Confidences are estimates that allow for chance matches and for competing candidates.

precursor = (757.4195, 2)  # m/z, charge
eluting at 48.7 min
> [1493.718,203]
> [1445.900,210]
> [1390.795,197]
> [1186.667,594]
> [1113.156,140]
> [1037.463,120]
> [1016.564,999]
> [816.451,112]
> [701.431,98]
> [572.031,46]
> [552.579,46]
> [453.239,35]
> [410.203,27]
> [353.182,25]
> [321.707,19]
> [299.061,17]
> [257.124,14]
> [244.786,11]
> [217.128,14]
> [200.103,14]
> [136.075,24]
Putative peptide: AGAQGISLDTGLAAIR (confidence 0.90)
Modified residues: none; Calculated mass: 1512.8260 Da; Precursor mass error: -1.0 ppm; Matched intensity: 62%; Backbone bonds with an ion: 5 of 15; Precursor neutral mass: 1512.824 Da; Order taken from the database: A1-A3, G5-I6, S7-L8, T10-R16
Explained peaks:
m/z 200.10: b3
m/z 257.12: GAQ internal
m/z 701.43: y7
m/z 816.45: y8
m/z 1016.56: y10
m/z 1186.67: y12

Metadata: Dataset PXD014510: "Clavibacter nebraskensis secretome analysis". Species: Clavibacter nebraskensis NCPPB 2581. Cells removed by centrifugation and filtration; filtrate concentrated (10 kDa), TCA-acetone precipitation, reduction, alkylation, dialysis, trypsin digestion, C18 desalting; nanoLC (C18, 120 min gradient) Q Exactive. Experimental condition: material: bacterial secretome; strain: DOAB232 (weakly aggressive); medium: tomato xylem sap (non-host). The enzyme used for digestion was trypsin. The measurements were made on Q Exactive.